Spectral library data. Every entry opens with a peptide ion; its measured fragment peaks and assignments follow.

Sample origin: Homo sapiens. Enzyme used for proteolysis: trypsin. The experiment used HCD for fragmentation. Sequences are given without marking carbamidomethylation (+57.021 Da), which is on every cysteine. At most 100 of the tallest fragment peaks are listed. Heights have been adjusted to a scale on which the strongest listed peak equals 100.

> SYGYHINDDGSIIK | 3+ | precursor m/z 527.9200
MZ 223.108 rel_int 100 assignment a2
MZ 666.333 rel_int 34 assignment y12++
MZ 556.291 rel_int 25 assignment y10++
MZ 136.076 rel_int 24 assignment imm Y
MZ 358.151 rel_int 23 assignment GYH internal
MZ 861.433 rel_int 21 assignment y8
MZ 974.514 rel_int 18 assignment y9
MZ 284.010 rel_int 11
MZ 147.113 rel_int 10 assignment y1
MZ 110.072 rel_int 9 assignment imm H
MZ 1072.473 rel_int 9
MZ 260.197 rel_int 9 assignment y2
MZ 340.141 rel_int 9
MZ 178.086 rel_int 8
MZ 517.339 rel_int 7 assignment y5
MZ 251.102 rel_int 7 assignment b2
MZ 394.942 rel_int 4
MZ 632.361 rel_int 4 assignment y6
MZ 130.087 rel_int 4 assignment y1-NH3
MZ 748.366 rel_int 4
MZ 496.995 rel_int 4
MZ 959.380 rel_int 4
MZ 1054.458 rel_int 3
MZ 657.823 rel_int 3 assignment y12-NH3++
MZ 129.103 rel_int 3 assignment y1-H2O
MZ 129.054 rel_int 3
MZ 580.349 rel_int 3
MZ 471.237 rel_int 3 assignment GYHI internal
MZ 311.259 rel_int 2
MZ 451.715 rel_int 2
MZ 244.999 rel_int 2
MZ 193.098 rel_int 2
MZ 255.019 rel_int 2
MZ 599.696 rel_int 2
MZ 273.027 rel_int 2
MZ 506.854 rel_int 2
MZ 251.149 rel_int 2 assignment HI internal
MZ 160.076 rel_int 2
MZ 231.260 rel_int 2
MZ 199.205 rel_int 1
MZ 134.993 rel_int 1
MZ 111.044 rel_int 1
P(correct): 90%

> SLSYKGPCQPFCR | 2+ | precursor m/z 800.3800
MZ 129.102 rel_int 100
MZ 1021.435 rel_int 56 assignment y8
MZ 173.128 rel_int 26 assignment a2
MZ 136.076 rel_int 25 assignment imm Y
MZ 651.308 rel_int 25
MZ 201.124 rel_int 23 assignment b2
MZ 175.119 rel_int 21 assignment y1
MZ 964.414 rel_int 19 assignment y7
MZ 110.072 rel_int 17
MZ 120.081 rel_int 17 assignment imm F
MZ 579.270 rel_int 15 assignment y4
MZ 288.155 rel_int 13 assignment b3
MZ 270.145 rel_int 12 assignment b3-H2O
MZ 155.081 rel_int 10 assignment GP internal
MZ 1150.519 rel_int 9
MZ 240.134 rel_int 8
MZ 575.267 rel_int 8 assignment y9++
MZ 130.086 rel_int 8
MZ 1149.519 rel_int 8
MZ 292.165 rel_int 8 assignment YK internal
MZ 338.180 rel_int 7
MZ 102.055 rel_int 7
MZ 115.087 rel_int 7
MZ 147.113 rel_int 7
MZ 223.107 rel_int 7 assignment SY-CO internal
MZ 143.118 rel_int 7
MZ 843.425 rel_int 7
MZ 245.077 rel_int 7
MZ 183.113 rel_int 6 assignment b2-H2O
MZ 258.144 rel_int 4
MZ 832.412 rel_int 4
MZ 554.252 rel_int 4
MZ 127.086 rel_int 4 assignment GP-CO internal
MZ 138.055 rel_int 3
MZ 558.310 rel_int 3
MZ 707.321 rel_int 3
MZ 986.488 rel_int 3
MZ 979.460 rel_int 3
MZ 139.086 rel_int 3
MZ 197.129 rel_int 3
MZ 129.066 rel_int 3
MZ 158.092 rel_int 3 assignment y1-NH3
MZ 159.076 rel_int 3
MZ 171.076 rel_int 3
MZ 200.139 rel_int 3
MZ 133.043 rel_int 3 assignment imm C(cam)
MZ 1004.409 rel_int 3 assignment y8-NH3
MZ 1058.534 rel_int 3
MZ 245.127 rel_int 3 assignment PF internal
MZ 217.082 rel_int 3
MZ 777.372 rel_int 3
MZ 167.081 rel_int 3
MZ 769.394 rel_int 2
MZ 961.406 rel_int 2
MZ 187.143 rel_int 2
MZ 728.400 rel_int 2
MZ 217.134 rel_int 2 assignment PF-CO internal
MZ 423.222 rel_int 2
MZ 226.084 rel_int 2
MZ 923.947 rel_int 2
MZ 214.118 rel_int 2
MZ 869.435 rel_int 2
MZ 1052.519 rel_int 2
MZ 1100.527 rel_int 2 assignment b10-H2O
MZ 231.097 rel_int 2
MZ 1059.496 rel_int 2
MZ 199.180 rel_int 2
MZ 326.162 rel_int 2
MZ 185.055 rel_int 2
MZ 634.290 rel_int 2
MZ 101.071 rel_int 2 assignment imm Q
MZ 571.252 rel_int 2
MZ 199.107 rel_int 2
MZ 354.178 rel_int 2
MZ 436.217 rel_int 2 assignment SYKG internal
MZ 116.071 rel_int 2
MZ 954.904 rel_int 2
MZ 443.090 rel_int 2
MZ 316.114 rel_int 2
MZ 251.102 rel_int 2 assignment SY internal
MZ 405.212 rel_int 2
MZ 509.211 rel_int 2
MZ 588.334 rel_int 2
MZ 379.205 rel_int 2
MZ 252.136 rel_int 2
MZ 154.818 rel_int 2
MZ 171.111 rel_int 2
MZ 353.177 rel_int 2
MZ 186.124 rel_int 2 assignment KG internal
MZ 112.088 rel_int 2 assignment imm R-NH3
MZ 296.124 rel_int 2
MZ 185.165 rel_int 2
MZ 145.061 rel_int 2
P(correct): 90%

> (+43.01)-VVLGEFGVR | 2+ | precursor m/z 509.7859
MZ 664.340 rel_int 100 assignment y6
MZ 777.424 rel_int 68 assignment y7
MZ 143.081 rel_int 57 assignment b1
MZ 242.150 rel_int 47 assignment b2
MZ 478.277 rel_int 29 assignment y4
MZ 876.493 rel_int 28 assignment y8
MZ 492.309 rel_int 25
MZ 750.413 rel_int 20
MZ 120.081 rel_int 20 assignment imm F
MZ 492.245 rel_int 19
MZ 175.119 rel_int 18 assignment y1
MZ 607.320 rel_int 11 assignment y5
MZ 129.102 rel_int 10 assignment GV-CO internal
MZ 171.149 rel_int 9
MZ 157.097 rel_int 8 assignment GV internal
MZ 270.181 rel_int 8 assignment VLG internal
MZ 199.180 rel_int 7
MZ 214.155 rel_int 7 assignment a2
MZ 679.376 rel_int 7
MZ 580.310 rel_int 7
MZ 185.165 rel_int 6 assignment VL-CO internal
MZ 461.249 rel_int 6 assignment y4-NH3
MZ 331.209 rel_int 6 assignment y3
MZ 863.494 rel_int 6
MZ 199.144 rel_int 5
MZ 158.092 rel_int 5 assignment y1-NH3
MZ 133.086 rel_int 5
MZ 411.219 rel_int 5
MZ 217.100 rel_int 5
MZ 173.129 rel_int 4
MZ 300.154 rel_int 4 assignment LGE internal
MZ 147.112 rel_int 4
MZ 314.181 rel_int 4 assignment y3-NH3
MZ 563.327 rel_int 4
MZ 177.112 rel_int 4
MZ 136.076 rel_int 4
MZ 647.317 rel_int 4 assignment y6-NH3
MZ 213.160 rel_int 4 assignment VL internal
MZ 337.248 rel_int 4
MZ 462.299 rel_int 3
MZ 130.086 rel_int 3
MZ 658.383 rel_int 3
MZ 171.113 rel_int 3 assignment LG internal
MZ 201.123 rel_int 3
MZ 355.233 rel_int 3 assignment b3
MZ 257.160 rel_int 3 assignment y2-NH3
MZ 451.264 rel_int 3
MZ 197.128 rel_int 3
MZ 490.231 rel_int 3
MZ 760.403 rel_int 3 assignment y7-NH3
MZ 629.302 rel_int 3
MZ 391.162 rel_int 2 assignment GEFG internal
MZ 475.217 rel_int 2
MZ 215.139 rel_int 2
MZ 143.118 rel_int 2 assignment LG-CO internal
MZ 274.186 rel_int 2 assignment y2
MZ 157.133 rel_int 2
MZ 341.216 rel_int 2
MZ 712.400 rel_int 2
MZ 229.118 rel_int 2
MZ 135.022 rel_int 2
MZ 288.202 rel_int 1
MZ 187.071 rel_int 1 assignment GE internal
MZ 227.175 rel_int 1
MZ 185.129 rel_int 1
MZ 207.113 rel_int 1
MZ 242.187 rel_int 1
MZ 462.238 rel_int 1
MZ 304.165 rel_int 1 assignment y5++
MZ 775.372 rel_int 1
MZ 327.165 rel_int 1
MZ 321.157 rel_int 1
MZ 184.133 rel_int 1
MZ 334.138 rel_int 1 assignment GEF internal
MZ 344.192 rel_int 1
MZ 585.307 rel_int 1
MZ 488.280 rel_int 1
MZ 676.412 rel_int 1
MZ 421.256 rel_int 1
MZ 157.108 rel_int 1 assignment y1-H2O
MZ 120.089 rel_int 1
P(correct): 99%

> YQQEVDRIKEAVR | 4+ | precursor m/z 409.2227
MZ 136.076 rel_int 100 assignment imm Y
MZ 129.102 rel_int 53
MZ 175.119 rel_int 34 assignment y1
MZ 159.113 rel_int 29
MZ 110.072 rel_int 20
MZ 474.269 rel_int 15 assignment y4
MZ 120.081 rel_int 14
MZ 543.325 rel_int 13 assignment y9++
MZ 345.225 rel_int 12 assignment y3
MZ 147.044 rel_int 12
MZ 493.791 rel_int 12 assignment y8++
MZ 607.846 rel_int 12 assignment y10++
MZ 119.049 rel_int 12
MZ 181.097 rel_int 12
MZ 436.280 rel_int 11 assignment y7++
MZ 485.274 rel_int 9 assignment y8-NH3++
MZ 802.419 rel_int 9
MZ 475.236 rel_int 9
MZ 442.582 rel_int 9
MZ 244.166 rel_int 8
MZ 239.114 rel_int 7
MZ 147.113 rel_int 7
MZ 240.097 rel_int 7
MZ 149.024 rel_int 7
MZ 484.934 rel_int 7
MZ 442.248 rel_int 7
MZ 130.087 rel_int 7
MZ 274.188 rel_int 6 assignment y2
MZ 102.055 rel_int 6 assignment imm E
MZ 129.066 rel_int 6
MZ 588.327 rel_int 6
MZ 212.103 rel_int 5
MZ 158.092 rel_int 5 assignment y1-NH3
MZ 338.183 rel_int 5
MZ 602.362 rel_int 5 assignment y5
MZ 114.092 rel_int 5
MZ 288.203 rel_int 5
MZ 687.394 rel_int 5
MZ 915.506 rel_int 5
MZ 547.285 rel_int 5
MZ 187.108 rel_int 5
MZ 115.087 rel_int 5
MZ 428.258 rel_int 5
MZ 479.262 rel_int 5
MZ 485.602 rel_int 4
MZ 112.088 rel_int 4 assignment imm R-NH3
MZ 143.118 rel_int 4
MZ 663.365 rel_int 4 assignment y11-NH3++
MZ 238.124 rel_int 4
MZ 513.312 rel_int 4 assignment DRIK internal
MZ 598.841 rel_int 4 assignment y10-H2O++
MZ 479.588 rel_int 4
MZ 226.155 rel_int 4
MZ 476.246 rel_int 4
MZ 101.071 rel_int 4 assignment imm Q
MZ 251.150 rel_int 4
MZ 183.149 rel_int 3
MZ 116.071 rel_int 3
MZ 201.123 rel_int 3
MZ 526.784 rel_int 3
MZ 599.333 rel_int 3 assignment y10-NH3++
MZ 223.155 rel_int 3
MZ 204.134 rel_int 3
MZ 202.086 rel_int 3
MZ 173.128 rel_int 3
MZ 352.116 rel_int 3
MZ 369.142 rel_int 3
MZ 183.113 rel_int 3
MZ 141.102 rel_int 3
MZ 519.231 rel_int 3
MZ 855.497 rel_int 3
MZ 197.128 rel_int 3
MZ 417.243 rel_int 2
MZ 645.355 rel_int 2
MZ 257.161 rel_int 2 assignment y2-NH3
MZ 195.075 rel_int 2
MZ 199.180 rel_int 2
MZ 534.813 rel_int 2 assignment y9-NH3++
MZ 211.119 rel_int 2
MZ 632.305 rel_int 2
MZ 255.109 rel_int 2
MZ 272.171 rel_int 1
MZ 612.380 rel_int 1
MZ 292.130 rel_int 1 assignment b2
MZ 213.087 rel_int 1
MZ 195.113 rel_int 1
MZ 341.183 rel_int 1
MZ 473.583 rel_int 1
MZ 516.312 rel_int 1
MZ 201.087 rel_int 1
MZ 739.343 rel_int 1
MZ 240.136 rel_int 1
MZ 211.144 rel_int 1
MZ 155.081 rel_int 1
MZ 613.329 rel_int 1
MZ 241.081 rel_int 1
MZ 127.087 rel_int 1
MZ 167.081 rel_int 1
MZ 436.576 rel_int 1
MZ 159.092 rel_int 1
P(correct): 99%